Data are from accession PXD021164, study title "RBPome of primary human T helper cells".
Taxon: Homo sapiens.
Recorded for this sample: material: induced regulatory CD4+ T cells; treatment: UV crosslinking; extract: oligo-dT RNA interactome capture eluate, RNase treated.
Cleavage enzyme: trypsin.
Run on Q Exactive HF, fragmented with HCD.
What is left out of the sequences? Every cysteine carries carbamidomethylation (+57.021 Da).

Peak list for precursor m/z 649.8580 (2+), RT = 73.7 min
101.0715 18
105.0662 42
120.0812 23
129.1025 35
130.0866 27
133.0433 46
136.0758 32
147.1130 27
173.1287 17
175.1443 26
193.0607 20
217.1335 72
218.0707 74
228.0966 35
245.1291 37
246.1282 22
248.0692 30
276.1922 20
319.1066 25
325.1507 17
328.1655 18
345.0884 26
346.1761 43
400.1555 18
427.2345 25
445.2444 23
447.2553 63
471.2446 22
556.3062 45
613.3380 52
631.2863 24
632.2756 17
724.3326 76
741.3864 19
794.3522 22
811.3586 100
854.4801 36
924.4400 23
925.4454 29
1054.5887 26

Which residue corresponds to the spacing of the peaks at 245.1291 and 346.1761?
A gap of 101.0470 fits threonine (T), residue mass 101.0477.

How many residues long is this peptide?
Its length is 13 residues.

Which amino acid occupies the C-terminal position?
It is lysine (K).

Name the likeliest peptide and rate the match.
PFTVIQGPPGTGK
Probability: 99%

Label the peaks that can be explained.
147.1130 (y1) | 556.3062 (y6) | 613.3380 (y7) | 741.3864 (y8) | 854.4801 (y9) | 1054.5887 (y11) | 245.1291 (b2) | 346.1761 (b3) | 445.2444 (b4) | 129.1025 (y1-18) | 130.0866 (y1-17) | 328.1655 (b3-18) | 427.2345 (b4-18) | 217.1335 (a2) | 101.0715 (imm Q) | 120.0812 (imm F)

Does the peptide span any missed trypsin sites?
Count: 0.

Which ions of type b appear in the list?
b2, b3 and b4.